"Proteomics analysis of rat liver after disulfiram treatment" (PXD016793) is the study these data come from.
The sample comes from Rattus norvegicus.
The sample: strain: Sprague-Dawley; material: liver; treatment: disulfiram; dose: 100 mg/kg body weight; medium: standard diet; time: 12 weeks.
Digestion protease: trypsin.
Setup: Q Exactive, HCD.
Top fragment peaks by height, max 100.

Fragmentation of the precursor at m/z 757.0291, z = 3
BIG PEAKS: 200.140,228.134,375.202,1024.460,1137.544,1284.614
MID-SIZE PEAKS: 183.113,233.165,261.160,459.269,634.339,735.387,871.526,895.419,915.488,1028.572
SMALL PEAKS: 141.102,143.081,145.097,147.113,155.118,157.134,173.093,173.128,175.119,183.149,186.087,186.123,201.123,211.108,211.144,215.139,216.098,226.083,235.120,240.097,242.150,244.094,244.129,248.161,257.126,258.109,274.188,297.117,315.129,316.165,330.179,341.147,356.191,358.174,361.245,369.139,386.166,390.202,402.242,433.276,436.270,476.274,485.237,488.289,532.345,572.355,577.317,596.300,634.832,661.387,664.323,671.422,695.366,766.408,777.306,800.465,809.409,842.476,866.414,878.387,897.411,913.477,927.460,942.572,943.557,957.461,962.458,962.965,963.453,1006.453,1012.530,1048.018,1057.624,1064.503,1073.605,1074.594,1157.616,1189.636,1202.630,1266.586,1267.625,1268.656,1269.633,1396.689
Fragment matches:
147.11  y1
248.16  y2
433.28  y3
532.35  y4
661.39  y5
871.53  y7
436.27  y7 2+
942.57  y8
1073.61  y9
1202.63  y10
143.08  b2
257.13  b3
386.17  b4
240.10  b3-NH3
369.14  b4-NH3
358.17  a4
Matches:
1) AANEAGYFNEEMAPIEVK[+57.0215]TK (prob. 40%)